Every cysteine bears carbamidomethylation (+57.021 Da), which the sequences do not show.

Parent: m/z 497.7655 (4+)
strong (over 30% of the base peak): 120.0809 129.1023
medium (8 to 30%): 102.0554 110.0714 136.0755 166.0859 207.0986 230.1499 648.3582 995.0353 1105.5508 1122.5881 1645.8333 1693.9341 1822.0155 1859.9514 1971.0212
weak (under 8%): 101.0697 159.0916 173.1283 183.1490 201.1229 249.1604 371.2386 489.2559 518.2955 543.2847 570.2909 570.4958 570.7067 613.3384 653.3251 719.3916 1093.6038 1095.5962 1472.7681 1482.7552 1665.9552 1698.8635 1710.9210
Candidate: KVDITKNGEHFATGETKL (confidence 90%)
Molecular formula: C87H142N24O29 | Monoisotopic mass: 1987.0375 Da | Precursor error: -2.3 ppm | Backbone bonds with an ion: 5 of 17 | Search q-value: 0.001 | Precursor neutral mass: 1987.033 Da | Residues the ladder does not order: V2-D3, I4-H10, T13-L18
Labelled peaks: 102.0554 (imm(E)), 110.0714 (imm(H)), 120.0809 (imm(F)), 648.3582 (y6+), 719.3916 (y7+), 1105.5508 (b10-NH3+), 1122.5881 (b10+), 1645.8333 (y15+), 1859.9514 (y17+)

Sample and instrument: This one is from Mus musculus. Experimental condition: extract: 80% acetonitrile supernatant, HLB solid phase extraction, reduced and alkylated peptides. Keep in mind that nobody digested this sample with a protease before measuring it. Measurements were performed with Q Exactive as the instrument.